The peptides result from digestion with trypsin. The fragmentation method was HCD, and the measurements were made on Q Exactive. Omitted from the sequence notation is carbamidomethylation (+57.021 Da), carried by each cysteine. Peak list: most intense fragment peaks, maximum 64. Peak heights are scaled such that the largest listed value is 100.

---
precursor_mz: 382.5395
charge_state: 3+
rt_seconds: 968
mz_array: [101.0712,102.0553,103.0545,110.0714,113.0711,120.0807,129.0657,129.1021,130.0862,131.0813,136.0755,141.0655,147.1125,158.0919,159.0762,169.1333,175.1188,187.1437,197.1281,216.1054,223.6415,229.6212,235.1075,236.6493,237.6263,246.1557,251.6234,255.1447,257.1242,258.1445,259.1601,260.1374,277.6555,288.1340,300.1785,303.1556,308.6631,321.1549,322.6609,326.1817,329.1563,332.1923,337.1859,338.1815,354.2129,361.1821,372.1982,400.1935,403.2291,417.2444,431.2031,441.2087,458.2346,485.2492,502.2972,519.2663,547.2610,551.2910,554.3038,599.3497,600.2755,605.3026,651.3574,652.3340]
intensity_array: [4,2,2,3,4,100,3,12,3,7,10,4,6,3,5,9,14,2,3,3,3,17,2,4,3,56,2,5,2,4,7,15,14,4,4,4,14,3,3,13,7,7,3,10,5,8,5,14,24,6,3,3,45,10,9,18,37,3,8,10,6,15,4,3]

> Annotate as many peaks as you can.
147.1125 -> y1 | 332.1923 -> y3 | 403.2291 -> y4 | 502.2972 -> y5 | 599.3497 -> y6 | 300.1785 -> y6(2+) | 329.1563 -> b3 | 400.1935 -> b4 | 547.2610 -> b5 | 322.6609 -> b6(2+) | 372.1982 -> b7(2+) | 129.1021 -> y1-18 | 130.0862 -> y1-17 | 258.1445 -> y2-17 | 458.2346 -> y9-17(2+) | 519.2663 -> a5 | 129.0657 -> int(AG) | 169.1333 -> int(PV-28) | 197.1281 -> int(PV) | 257.1242 -> int(AGQ) | 101.0712 -> immonium Q | 120.0807 -> immonium F

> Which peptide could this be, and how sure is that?
* GRDAFPVAGQK | 99%

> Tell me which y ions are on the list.
y1, y3, y4, y5 and y6.

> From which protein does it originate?
UV excision repair protein RAD23 homolog A (RAD23A, P54725), residues 37 to 47.

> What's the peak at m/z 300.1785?
The annotation at m/z 300.1785 is y6(2+), which stands for the last 6 residues (PVAGQK), charge 2+.